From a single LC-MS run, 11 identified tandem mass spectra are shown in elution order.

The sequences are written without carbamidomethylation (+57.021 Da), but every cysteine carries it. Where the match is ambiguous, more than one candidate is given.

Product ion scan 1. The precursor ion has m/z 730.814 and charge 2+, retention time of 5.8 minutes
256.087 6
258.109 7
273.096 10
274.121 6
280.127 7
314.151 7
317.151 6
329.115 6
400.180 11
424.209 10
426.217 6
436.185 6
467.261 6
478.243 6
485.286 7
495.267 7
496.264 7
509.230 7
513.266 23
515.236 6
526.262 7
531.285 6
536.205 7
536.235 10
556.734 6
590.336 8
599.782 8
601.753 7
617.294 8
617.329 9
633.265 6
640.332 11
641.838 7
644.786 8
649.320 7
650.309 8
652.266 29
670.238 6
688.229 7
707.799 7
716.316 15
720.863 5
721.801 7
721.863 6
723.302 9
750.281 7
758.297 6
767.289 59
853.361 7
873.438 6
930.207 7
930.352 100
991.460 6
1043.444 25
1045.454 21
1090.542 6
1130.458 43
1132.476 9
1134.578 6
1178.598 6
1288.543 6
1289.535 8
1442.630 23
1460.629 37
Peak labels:
652.27 → y5
767.29 → y6
930.35 → y7
1043.44 → y8
1130.46 → y9
1288.54 → y11
644.79 → y11²⁺
531.29 → b6
750.28 → y6-NH3
556.73 → y9-H2O²⁺
400.18 → b5-H2O
513.27 → b6-H2O
721.80 → precursor-H2O²⁺
1460.63 → precursor
1289.54 → y11 iso1
First choice: TASASLYDTDCTR
Estimated probability: 0.99
Molecular formula: C58H93N17O25S
Theoretical neutral mass: 1459.6249 Da
Share of listed intensity explained: 49%

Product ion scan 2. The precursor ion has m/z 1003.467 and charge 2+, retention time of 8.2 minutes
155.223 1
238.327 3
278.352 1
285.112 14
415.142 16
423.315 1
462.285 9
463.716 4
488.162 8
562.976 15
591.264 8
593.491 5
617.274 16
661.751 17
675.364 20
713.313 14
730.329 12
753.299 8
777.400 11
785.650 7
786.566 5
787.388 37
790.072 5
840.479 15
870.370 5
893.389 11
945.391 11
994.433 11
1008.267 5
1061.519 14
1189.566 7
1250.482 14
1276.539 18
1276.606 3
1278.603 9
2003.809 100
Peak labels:
591.26 → y5
1061.52 → y10
1189.57 → y12
1276.61 → y13
787.39 → y16²⁺
730.33 → b7
945.39 → b10
415.14 → b4-H2O
870.37 → b9-H2O
First choice: TDSEPTVSAGQTGLADATER
Estimated probability: 0.90
Molecular formula: C80H132N24O36
Theoretical neutral mass: 2004.9236 Da
Share of listed intensity explained: 25%

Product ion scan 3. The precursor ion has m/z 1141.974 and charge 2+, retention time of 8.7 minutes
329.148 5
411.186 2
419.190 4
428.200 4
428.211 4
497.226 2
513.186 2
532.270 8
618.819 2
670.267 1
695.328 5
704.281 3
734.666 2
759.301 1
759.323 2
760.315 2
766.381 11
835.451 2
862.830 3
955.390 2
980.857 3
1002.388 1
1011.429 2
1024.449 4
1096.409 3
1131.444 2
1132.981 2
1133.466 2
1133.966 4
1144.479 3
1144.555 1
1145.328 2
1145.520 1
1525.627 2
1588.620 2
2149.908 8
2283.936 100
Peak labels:
419.19 → y3
532.27 → y4
695.33 → y5
766.38 → y6
1024.45 → y8
329.15 → b3
428.21 → b4
759.32 → b7
1002.39 → b10
1588.62 → b15
2149.91 → b19
411.19 → b4-NH3
497.23 → b5-H2O
1132.98 → precursor-H2O²⁺
1133.47 → precursor-NH3²⁺
1133.97 → precursor-NH3²⁺ iso1
First choice: AQEVSDEGADQEEEAYLRED
Estimated probability: 0.99
Molecular formula: C92H139N25O43
Theoretical neutral mass: 2281.9459 Da
Share of listed intensity explained: 32%

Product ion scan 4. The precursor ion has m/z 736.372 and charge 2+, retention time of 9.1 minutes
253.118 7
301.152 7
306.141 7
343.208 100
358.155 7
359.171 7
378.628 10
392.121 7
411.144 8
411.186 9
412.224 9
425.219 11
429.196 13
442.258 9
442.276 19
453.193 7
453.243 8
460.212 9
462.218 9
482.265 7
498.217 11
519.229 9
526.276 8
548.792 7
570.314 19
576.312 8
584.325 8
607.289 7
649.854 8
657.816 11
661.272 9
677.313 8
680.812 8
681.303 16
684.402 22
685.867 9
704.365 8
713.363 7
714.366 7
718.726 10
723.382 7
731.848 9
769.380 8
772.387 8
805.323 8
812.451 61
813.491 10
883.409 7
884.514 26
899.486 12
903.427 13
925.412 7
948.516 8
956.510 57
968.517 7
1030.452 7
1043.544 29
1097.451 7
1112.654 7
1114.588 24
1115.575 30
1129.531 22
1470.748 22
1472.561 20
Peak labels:
343.21 → y3
442.28 → y4
684.40 → y6
812.45 → y7
899.49 → y8
956.51 → y9
1043.54 → y10
1114.59 → y11
358.16 → b3
429.20 → b4
1030.45 → b10
1129.53 → b11
548.79 → y11-H2O²⁺
411.19 → b4-H2O
498.22 → b5-H2O
883.41 → b9-H2O
First choice: DLEASGSQLEVPAR
Estimated probability: 0.99
Molecular formula: C61H102N18O24
Theoretical neutral mass: 1470.7314 Da
Share of listed intensity explained: 46%

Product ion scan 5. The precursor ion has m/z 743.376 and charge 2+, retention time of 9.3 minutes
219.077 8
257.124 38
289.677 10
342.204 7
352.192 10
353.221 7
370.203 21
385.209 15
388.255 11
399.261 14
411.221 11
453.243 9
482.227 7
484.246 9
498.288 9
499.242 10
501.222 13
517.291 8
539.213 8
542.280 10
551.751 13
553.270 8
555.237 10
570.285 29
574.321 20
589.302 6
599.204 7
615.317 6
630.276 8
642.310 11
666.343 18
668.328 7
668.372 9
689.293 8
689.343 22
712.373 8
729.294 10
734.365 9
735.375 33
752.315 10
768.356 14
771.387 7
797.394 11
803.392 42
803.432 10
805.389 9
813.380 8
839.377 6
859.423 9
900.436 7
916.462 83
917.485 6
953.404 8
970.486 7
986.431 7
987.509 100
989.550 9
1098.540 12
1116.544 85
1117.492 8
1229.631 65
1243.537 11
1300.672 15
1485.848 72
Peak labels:
388.26 → y3
517.29 → y4
1116.54 → y9
1229.63 → y10
615.32 → y10²⁺
257.12 → b2
370.20 → b3
712.37 → b6
1098.54 → y9-H2O
352.19 → b3-H2O
734.37 → precursor-H2O²⁺
First choice: QQLVDQEQELQK
Estimated probability: 0.90
Molecular formula: C62H104N18O24
Theoretical neutral mass: 1484.7471 Da
Share of listed intensity explained: 25%

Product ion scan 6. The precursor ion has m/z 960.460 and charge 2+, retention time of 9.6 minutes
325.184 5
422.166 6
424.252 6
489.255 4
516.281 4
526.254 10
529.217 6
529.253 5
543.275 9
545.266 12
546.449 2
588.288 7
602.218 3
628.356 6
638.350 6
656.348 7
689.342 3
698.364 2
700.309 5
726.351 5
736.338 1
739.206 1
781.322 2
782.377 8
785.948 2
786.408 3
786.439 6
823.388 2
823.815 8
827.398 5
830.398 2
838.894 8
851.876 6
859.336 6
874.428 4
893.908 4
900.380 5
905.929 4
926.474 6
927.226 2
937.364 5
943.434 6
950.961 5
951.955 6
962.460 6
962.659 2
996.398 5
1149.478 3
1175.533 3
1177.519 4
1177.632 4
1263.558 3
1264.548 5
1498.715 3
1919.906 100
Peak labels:
545.27 → y5
874.43 → y8
1177.52 → y11
1264.55 → y12
782.38 → y15²⁺
543.28 → b5
1175.53 → b11
943.43 → y9-H2O
830.40 → y16-H2O²⁺
526.25 → b5-NH3
638.35 → b6-H2O
951.96 → precursor-NH3²⁺
1919.91 → precursor
First choice: LENVSLSSESESIGPESR
Estimated probability: 0.90
Molecular formula: C78H130N22O34
Theoretical neutral mass: 1918.9120 Da
Share of listed intensity explained: 49%

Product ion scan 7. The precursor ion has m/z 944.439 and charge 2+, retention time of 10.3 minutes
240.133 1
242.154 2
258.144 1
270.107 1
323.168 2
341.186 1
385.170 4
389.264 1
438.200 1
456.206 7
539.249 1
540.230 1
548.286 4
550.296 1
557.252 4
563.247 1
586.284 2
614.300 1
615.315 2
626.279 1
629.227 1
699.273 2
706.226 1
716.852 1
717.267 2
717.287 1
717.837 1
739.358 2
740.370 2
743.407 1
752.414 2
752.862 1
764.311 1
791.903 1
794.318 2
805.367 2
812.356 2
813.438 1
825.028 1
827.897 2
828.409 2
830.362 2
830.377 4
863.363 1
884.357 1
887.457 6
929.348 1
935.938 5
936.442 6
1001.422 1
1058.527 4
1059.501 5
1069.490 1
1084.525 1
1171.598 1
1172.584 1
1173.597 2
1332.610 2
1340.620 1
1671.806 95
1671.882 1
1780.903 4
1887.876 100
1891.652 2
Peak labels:
548.29 → y4
887.46 → y7
1058.53 → y9
1171.60 → y10
716.85 → y12²⁺
1671.81 → y15
385.17 → b4
456.21 → b5
557.25 → b6
717.29 → b7
830.38 → b8
1001.42 → b10
1340.62 → b13
258.14 → y2-NH3
827.90 → y15-NH3²⁺
438.20 → b5-H2O
539.25 → b6-H2O
699.27 → b7-H2O
812.36 → b8-H2O
935.94 → precursor-NH3²⁺
1887.88 → precursor
240.13 → int PAA
936.44 → precursor-NH3²⁺ iso1
First choice: SEPAATCINGPEICLQK
Estimated probability: 0.90
Molecular formula: C78H130N22O28S2
Theoretical neutral mass: 1886.8866 Da
Share of listed intensity explained: 80%

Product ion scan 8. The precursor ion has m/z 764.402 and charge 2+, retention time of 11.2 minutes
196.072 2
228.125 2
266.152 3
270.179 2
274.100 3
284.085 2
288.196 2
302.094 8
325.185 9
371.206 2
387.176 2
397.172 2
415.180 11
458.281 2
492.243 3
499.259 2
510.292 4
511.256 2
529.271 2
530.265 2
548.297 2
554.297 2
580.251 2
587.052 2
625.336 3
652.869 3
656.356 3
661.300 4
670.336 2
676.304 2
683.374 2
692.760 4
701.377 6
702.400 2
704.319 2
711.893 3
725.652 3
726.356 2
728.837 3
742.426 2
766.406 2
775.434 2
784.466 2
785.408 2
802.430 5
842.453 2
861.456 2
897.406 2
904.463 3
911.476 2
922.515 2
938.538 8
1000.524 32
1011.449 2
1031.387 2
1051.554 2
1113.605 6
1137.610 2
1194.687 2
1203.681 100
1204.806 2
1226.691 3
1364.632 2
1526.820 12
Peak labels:
1000.52 → y9
1113.61 → y10
1226.69 → y11
302.09 → b3
415.18 → b4
670.34 → b7
911.48 → y8-H2O
548.30 → y10-H2O²⁺
284.09 → b3-H2O
397.17 → b4-H2O
1364.63 → b13-NH3
274.10 → a3
First choice: GDEILAATMRPPEK
Estimated probability: 0.90
Molecular formula: C65H110N18O22S
Theoretical neutral mass: 1526.7763 Da
Share of listed intensity explained: 23%

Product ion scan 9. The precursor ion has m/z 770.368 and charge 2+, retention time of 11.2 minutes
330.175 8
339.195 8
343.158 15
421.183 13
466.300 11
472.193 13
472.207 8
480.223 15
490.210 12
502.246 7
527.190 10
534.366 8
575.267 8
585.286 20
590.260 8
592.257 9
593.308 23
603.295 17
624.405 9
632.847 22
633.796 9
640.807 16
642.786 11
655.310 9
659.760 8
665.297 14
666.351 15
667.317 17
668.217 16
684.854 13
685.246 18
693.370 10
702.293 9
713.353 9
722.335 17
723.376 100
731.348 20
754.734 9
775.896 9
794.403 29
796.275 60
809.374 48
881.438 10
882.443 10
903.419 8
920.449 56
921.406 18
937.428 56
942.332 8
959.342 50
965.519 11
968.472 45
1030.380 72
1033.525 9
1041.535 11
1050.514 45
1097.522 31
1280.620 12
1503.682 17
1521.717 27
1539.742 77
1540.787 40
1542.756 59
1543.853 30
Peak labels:
480.22 → y4
593.31 → y5
722.34 → y6
809.37 → y7
937.43 → y8
1050.51 → y9
1280.62 → y11
640.81 → y11²⁺
490.21 → b5
603.30 → b6
731.35 → b7
667.32 → y12-H2O²⁺
343.16 → b4-H2O
472.21 → b5-H2O
585.29 → b6-H2O
713.35 → b7-H2O
First choice: TSATEIQSELSSMR
Estimated probability: 0.90
Molecular formula: C61H106N18O26S
Theoretical neutral mass: 1538.7246 Da
Share of listed intensity explained: 25%

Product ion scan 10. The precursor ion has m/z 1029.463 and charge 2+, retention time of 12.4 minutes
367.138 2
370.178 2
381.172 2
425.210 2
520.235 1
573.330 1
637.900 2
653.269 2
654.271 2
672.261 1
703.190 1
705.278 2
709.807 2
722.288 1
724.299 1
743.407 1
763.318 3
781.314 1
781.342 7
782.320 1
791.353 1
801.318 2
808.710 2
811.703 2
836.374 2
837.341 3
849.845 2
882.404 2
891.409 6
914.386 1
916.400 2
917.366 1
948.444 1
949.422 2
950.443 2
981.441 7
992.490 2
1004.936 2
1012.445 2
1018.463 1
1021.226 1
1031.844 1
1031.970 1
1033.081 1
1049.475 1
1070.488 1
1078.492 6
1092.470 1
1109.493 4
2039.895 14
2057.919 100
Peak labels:
653.27 → y5
781.34 → y6
981.44 → y8
1109.49 → y9
891.41 → y15²⁺
722.29 → b6
949.42 → b8
520.24 → y4-H2O
763.32 → y6-H2O
1092.47 → y9-NH3
882.40 → y15-H2O²⁺
705.28 → b6-NH3
First choice: FETETNNIQSIQDEFDK
Estimated probability: 0.90
Molecular formula: C88H132N22O35
Theoretical neutral mass: 2056.9225 Da
Share of listed intensity explained: 18%

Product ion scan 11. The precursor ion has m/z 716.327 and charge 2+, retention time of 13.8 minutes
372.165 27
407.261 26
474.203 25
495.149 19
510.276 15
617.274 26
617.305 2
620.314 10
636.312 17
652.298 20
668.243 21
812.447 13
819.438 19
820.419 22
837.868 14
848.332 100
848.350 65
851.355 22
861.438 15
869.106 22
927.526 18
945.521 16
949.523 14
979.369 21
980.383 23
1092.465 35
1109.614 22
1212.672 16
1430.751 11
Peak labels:
617.27 → y4
848.35 → y6
979.37 → y7
1092.47 → y8
First choice: EPLLMCACYFK
Estimated probability: 0.90
Molecular formula: C64H98N14O17S3
Theoretical neutral mass: 1430.6397 Da
Share of listed intensity explained: 22%

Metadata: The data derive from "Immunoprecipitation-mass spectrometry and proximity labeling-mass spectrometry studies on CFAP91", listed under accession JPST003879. Organism(s): Mus musculus. Sample conditions: method: nanoLC-MS/MS, timsTOF Pro. The proteins were cleaved with trypsin.